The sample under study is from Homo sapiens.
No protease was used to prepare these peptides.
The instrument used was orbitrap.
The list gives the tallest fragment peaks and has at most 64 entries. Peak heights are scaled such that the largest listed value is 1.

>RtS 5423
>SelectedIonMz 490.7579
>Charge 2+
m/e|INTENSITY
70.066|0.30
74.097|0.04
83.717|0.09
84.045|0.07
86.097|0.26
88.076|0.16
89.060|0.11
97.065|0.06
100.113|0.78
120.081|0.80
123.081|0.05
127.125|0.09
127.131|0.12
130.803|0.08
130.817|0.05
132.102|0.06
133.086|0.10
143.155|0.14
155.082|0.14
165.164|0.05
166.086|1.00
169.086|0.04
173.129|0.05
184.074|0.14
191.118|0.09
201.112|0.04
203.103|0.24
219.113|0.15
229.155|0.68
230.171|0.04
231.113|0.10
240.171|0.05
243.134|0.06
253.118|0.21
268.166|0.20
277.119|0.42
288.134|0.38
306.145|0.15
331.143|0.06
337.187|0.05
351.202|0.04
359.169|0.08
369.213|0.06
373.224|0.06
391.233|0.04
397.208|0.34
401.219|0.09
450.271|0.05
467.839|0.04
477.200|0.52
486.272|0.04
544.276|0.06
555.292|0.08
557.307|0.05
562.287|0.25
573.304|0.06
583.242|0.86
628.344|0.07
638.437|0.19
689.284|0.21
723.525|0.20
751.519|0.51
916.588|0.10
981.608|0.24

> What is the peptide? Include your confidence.
1. FASIPGLEF: 99%

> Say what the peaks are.
  166.086 y1
  562.287 y5
  219.113 b2
  306.145 b3
  573.304 b6
  277.119 y2-H2O
  544.276 y5-H2O
  288.134 b3-H2O
  401.219 b4-H2O
  555.292 b6-H2O
  191.118 a2
  268.166 int(IPG)
  369.213 int(ASIP)
  397.208 int(PGLE)
  70.066 immonium P
  84.045 immonium E-H2O
  86.097 immonium L/I
  120.081 immonium F

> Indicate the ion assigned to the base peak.
Identity of m/z 166.086: y1 - the last residue (F), charge 1+.

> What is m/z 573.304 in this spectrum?
Assignment for m/z 573.304: b6, i.e. the first 6 residues (FASIPG), charge 1+.

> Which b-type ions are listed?
b2, b3 and b6.